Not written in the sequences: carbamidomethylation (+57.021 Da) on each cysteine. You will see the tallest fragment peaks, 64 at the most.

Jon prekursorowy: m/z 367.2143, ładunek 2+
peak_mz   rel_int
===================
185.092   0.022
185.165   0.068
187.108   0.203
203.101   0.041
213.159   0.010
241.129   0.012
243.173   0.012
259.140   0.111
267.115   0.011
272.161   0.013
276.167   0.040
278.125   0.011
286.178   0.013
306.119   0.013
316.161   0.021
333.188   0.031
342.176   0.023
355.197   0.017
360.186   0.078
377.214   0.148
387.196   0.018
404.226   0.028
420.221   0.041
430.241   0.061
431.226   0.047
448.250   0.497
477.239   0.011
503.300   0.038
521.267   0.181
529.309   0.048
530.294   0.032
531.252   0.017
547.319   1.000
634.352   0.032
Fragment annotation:
* 276.167 = y2 +TR
* 377.214 = y3 +T
* 448.250 = y4 +A
* 547.319 = y5 +V
* 187.108 = b2 +SV
* 286.178 = b3 +V
* 259.140 = y2-NH3
* 360.186 = y3-NH3
* 430.241 = y4-H2O
* 431.226 = y4-NH3
* 529.309 = y5-H2O
* 530.294 = y5-NH3
* 185.092 = int. TT-H2O
* 203.101 = int. TT
* 272.161 = int. VAT
Sequences that fit:
1. SVVATTR - 98%
Chemical formula: C30H56N10O11; Calculated monoisotopic mass: 732.4130 Da; Error: +1.4 ppm; Bonds covered: 4 of 6; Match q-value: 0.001; Species: Homo sapiens; Precursor neutral mass: 732.414 Da

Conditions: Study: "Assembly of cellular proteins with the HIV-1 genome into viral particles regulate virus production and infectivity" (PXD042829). Organism of origin: Homo sapiens. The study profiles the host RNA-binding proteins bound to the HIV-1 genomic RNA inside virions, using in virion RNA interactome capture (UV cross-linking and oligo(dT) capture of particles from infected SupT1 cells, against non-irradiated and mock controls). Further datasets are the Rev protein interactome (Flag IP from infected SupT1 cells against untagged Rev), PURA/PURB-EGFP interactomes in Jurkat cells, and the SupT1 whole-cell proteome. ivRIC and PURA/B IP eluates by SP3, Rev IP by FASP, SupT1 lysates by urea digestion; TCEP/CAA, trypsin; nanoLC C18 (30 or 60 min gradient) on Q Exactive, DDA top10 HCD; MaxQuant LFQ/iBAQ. Sample conditions: strain: SupT1; material: virion RNA interactome capture eluate (oligo(dT) capture of purified viral particles). Protease: trypsin. Instrument | Q Exactive. Where isotope peaks gave a fragment's charge, it was converted to its singly charged m/z.